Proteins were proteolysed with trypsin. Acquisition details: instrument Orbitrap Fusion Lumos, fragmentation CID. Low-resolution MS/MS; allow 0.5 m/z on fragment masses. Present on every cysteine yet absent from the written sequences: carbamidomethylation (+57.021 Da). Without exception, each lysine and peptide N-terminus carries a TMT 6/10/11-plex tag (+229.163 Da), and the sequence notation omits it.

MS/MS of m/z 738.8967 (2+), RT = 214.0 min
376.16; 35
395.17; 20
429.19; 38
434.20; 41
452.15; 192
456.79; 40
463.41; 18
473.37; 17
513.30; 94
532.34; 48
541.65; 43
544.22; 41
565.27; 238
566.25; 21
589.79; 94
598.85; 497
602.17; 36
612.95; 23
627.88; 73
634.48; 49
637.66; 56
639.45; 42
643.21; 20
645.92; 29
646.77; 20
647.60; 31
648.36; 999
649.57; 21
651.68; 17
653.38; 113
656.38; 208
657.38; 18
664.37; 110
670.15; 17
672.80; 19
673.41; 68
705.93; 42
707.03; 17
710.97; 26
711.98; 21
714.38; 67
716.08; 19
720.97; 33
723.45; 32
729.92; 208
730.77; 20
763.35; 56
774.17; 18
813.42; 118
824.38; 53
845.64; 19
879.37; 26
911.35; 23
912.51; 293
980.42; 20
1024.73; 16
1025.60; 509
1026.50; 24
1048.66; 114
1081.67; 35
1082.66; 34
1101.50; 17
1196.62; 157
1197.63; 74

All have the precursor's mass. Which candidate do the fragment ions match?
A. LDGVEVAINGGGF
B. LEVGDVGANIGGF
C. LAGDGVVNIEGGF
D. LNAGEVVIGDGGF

Result: D, LNAGEVVIGDGGF.

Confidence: almost certain
Explained peaks: b8 1025.60, b7 912.51, y6 565.27, precursor-H2O^2 729.92, y5 452.15, b6 813.42, y7 664.37, b10 1197.63, b5 714.38, y8 763.35, y5-H2O 434.20, a2 429.19, b9 1082.66, b8 M+1 1026.50, y6 M+1 566.25, y4 395.17